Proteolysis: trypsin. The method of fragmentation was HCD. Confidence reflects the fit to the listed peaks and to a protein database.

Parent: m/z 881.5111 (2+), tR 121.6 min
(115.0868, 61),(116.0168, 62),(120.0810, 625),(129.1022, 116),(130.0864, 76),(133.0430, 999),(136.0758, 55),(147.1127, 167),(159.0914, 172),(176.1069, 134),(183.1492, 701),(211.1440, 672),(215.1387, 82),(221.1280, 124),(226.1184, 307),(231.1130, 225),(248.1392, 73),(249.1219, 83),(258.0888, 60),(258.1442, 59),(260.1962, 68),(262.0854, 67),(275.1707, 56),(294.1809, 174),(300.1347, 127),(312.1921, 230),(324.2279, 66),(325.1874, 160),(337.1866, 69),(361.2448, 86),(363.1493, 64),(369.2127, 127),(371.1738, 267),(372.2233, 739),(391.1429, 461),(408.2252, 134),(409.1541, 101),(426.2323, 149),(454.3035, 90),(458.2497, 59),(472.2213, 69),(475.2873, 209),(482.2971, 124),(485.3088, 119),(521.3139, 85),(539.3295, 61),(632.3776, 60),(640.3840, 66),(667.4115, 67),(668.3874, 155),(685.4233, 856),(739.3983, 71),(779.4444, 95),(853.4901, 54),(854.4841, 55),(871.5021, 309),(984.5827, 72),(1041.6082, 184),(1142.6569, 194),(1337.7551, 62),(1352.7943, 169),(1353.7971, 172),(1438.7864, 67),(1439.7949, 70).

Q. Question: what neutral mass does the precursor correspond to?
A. Applying (m/z − 1.00728) × 2 yields 1761.008 Da.

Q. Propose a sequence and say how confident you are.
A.
#1 LPLTGSTSIIFFLPQK, almost certain

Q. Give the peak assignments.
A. 147.1127 -> y1 | 275.1707 -> y2 | 372.2233 -> y3 | 485.3088 -> y4 | 632.3776 -> y5 | 779.4444 -> y6 | 1337.7551 -> y12 | 1438.7864 -> y13 | 211.1440 -> b2 | 324.2279 -> b3 | 482.2971 -> b5 | 129.1022 -> y1-H2O | 130.0864 -> y1-NH3 | 258.1442 -> y2-NH3 | 739.3983 -> b8-H2O | 183.1492 -> a2 | 454.3035 -> a5 | 294.1809 -> internal PLT-H2O | 312.1921 -> internal PLT | 369.2127 -> internal PLTG | 408.2252 -> internal IFF | 521.3139 -> internal IIFF | 120.0810 -> immonium F | 1439.7949 -> y13 isotope

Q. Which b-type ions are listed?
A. b2, b3 and b5.